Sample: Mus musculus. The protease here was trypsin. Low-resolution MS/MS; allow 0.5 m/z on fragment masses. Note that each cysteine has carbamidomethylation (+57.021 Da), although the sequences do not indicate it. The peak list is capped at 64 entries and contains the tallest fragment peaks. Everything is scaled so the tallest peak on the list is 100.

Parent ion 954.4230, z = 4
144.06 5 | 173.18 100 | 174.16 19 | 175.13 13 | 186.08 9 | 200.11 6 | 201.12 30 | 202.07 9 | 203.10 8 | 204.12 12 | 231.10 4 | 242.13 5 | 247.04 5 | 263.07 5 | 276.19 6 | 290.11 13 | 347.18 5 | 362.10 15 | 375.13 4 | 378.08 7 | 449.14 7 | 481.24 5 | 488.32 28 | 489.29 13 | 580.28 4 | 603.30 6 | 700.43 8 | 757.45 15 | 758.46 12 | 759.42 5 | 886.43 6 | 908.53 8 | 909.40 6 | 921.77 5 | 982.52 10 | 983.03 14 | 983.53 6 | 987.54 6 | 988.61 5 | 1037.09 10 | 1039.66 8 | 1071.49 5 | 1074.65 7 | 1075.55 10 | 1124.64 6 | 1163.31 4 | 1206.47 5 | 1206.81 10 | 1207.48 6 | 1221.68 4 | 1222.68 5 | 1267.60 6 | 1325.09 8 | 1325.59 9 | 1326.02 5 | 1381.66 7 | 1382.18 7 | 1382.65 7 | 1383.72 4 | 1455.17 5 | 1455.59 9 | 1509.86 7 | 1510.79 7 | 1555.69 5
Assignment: TVMDDFAQFLDTCCKAADKDTCFSTEGPN[Deamidated]LVTR
Confidence in the match: 90%
Other contenders: none
Mods: deamidation on N29
Formula: C160H248N42O58S4
Calculated monoisotopic mass: 3813.6630 Da
Matched intensity: 43%
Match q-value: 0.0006
Protein: Albumin (Alb, P07724)
Residues: 570-602
Observed mass: 3813.663 Da
Order not fixed by the main ion series: T1-V2, M3-T21
Explained peaks:
- 175.13: y1
- 276.19: y2
- 375.13: y3
- 488.32: y4
- 603.30: y5
- 700.43: y6
- 757.45: y7
- 886.43: y8
- 987.54: y9
- 1074.65: y10
- 1221.68: y11
- 1381.66: y12
- 201.12: b2
- 983.03: y18-H2O^2
- 173.18: a2
- 908.53: b8 or b23-H2O^3